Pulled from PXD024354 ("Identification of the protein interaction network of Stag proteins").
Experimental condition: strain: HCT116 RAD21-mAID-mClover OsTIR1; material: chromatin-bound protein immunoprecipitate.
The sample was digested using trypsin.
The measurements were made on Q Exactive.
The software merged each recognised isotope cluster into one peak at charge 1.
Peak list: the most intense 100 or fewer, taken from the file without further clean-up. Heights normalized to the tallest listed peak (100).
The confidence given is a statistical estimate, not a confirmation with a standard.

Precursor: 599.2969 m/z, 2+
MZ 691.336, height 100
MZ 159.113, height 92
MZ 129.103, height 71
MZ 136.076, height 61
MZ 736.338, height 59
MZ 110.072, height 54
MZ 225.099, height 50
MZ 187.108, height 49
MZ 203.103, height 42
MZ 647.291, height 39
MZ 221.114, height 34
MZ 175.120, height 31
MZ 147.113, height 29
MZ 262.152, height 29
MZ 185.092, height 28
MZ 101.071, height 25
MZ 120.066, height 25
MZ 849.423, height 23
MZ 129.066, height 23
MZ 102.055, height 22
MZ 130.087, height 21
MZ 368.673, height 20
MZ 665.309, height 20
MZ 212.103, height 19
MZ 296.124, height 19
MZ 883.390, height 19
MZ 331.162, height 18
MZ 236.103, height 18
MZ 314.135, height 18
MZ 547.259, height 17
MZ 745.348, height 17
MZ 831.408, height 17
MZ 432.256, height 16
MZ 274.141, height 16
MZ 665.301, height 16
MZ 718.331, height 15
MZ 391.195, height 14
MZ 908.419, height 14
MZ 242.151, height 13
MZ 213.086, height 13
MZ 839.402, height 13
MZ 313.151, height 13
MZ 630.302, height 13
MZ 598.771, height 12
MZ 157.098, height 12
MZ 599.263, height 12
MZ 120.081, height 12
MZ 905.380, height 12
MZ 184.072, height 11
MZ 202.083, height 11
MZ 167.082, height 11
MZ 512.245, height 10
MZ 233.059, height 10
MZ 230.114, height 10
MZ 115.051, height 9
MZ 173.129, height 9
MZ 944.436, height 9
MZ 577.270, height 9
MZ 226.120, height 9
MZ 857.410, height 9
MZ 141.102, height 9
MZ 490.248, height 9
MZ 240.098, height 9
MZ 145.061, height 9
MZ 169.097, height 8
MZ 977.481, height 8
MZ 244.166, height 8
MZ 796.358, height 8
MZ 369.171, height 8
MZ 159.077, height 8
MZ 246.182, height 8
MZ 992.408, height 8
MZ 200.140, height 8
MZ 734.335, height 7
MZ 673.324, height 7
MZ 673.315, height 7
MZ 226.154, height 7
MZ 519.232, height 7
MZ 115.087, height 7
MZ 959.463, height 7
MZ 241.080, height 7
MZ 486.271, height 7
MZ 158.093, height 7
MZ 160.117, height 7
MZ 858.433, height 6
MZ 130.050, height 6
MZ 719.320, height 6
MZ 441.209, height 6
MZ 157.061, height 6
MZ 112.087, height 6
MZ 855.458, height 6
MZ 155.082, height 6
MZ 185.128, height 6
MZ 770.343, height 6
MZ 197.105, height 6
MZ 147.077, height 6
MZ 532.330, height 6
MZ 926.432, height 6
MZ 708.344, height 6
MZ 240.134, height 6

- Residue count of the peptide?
  It has 12 residues.

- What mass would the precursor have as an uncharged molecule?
  The expression (m/z − 1.00728) × 2 evaluates to 1196.579 Da.

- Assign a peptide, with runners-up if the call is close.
  HSPAGSQALQTT (confident)

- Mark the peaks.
    736.34 b8+
  110.07 imm(H)
  225.10 b2+
  203.10 y2-H2O+
  647.29 b7-H2O+
  221.11 y2+
  101.07 imm(Q)
  120.07 y1+
  849.42 b9+
  102.06 y1-H2O+
  368.67 b8++
  331.16 y3-H2O+
  831.41 b9-H2O+
  665.30 b7+
  718.33 b8-H2O+
  313.15 int(SPAG)
  512.25 int(PAGSQA)
  226.12 int(PAG)
  977.48 b10+
  369.17 b8++ iso1
  519.23 b6-H2O+
  959.46 b10-H2O+
  858.43 y9-H2O+
  441.21 int(PAGSQ)
  197.11 a2+
  708.34 a8+

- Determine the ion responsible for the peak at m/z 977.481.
  m/z 977.481 is labelled b10+, which refers to the first 10 residues (HSPAGSQALQ), charge 1+.

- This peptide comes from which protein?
  NF-X1-type zinc finger protein NFXL1 (NFXL1, Q6ZNB6), residues 64 to 75.

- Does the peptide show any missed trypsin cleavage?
  None were missed.

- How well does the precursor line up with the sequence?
  Computed m/z 599.2966, giving +0.6 ppm error.